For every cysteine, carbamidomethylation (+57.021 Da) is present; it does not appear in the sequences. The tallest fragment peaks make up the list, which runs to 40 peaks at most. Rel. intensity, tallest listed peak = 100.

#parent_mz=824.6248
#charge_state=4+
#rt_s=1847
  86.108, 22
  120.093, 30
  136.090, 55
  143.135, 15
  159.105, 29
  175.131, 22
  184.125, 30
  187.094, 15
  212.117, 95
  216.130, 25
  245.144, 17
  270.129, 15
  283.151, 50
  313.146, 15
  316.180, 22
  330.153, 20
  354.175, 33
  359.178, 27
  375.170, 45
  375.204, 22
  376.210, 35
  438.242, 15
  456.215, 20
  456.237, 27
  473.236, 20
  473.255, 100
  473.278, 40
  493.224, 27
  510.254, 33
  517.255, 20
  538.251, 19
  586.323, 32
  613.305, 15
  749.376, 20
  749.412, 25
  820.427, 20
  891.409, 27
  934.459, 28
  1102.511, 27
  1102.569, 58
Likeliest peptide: GLGWEYM(+15.99)GEWNGLFPNYYPANAYLPGGSR (prob. 0.30); alternatively GIGWEYM(+15.99)GEWNGLFPNYYPANAYLPGGSR (prob. 0.30)
I/L variants: identical fragment masses.
Precursor neutral mass: 3294.470 Da
Peak identities for the leading candidate: 354.175 is int. PANA | 359.178 is y4-NH3 | 375.170 is int. PNY | 375.204 is y7++ | 456.215 is y5-NH3 | 473.255 is y5 | 586.323 is y6 | 749.376 is y7 | 820.427 is y8 | 934.459 is y9 | 1102.569 is y11

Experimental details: Sample details: organism: Helicobacter pylori. Digestion of the proteins employed trypsin.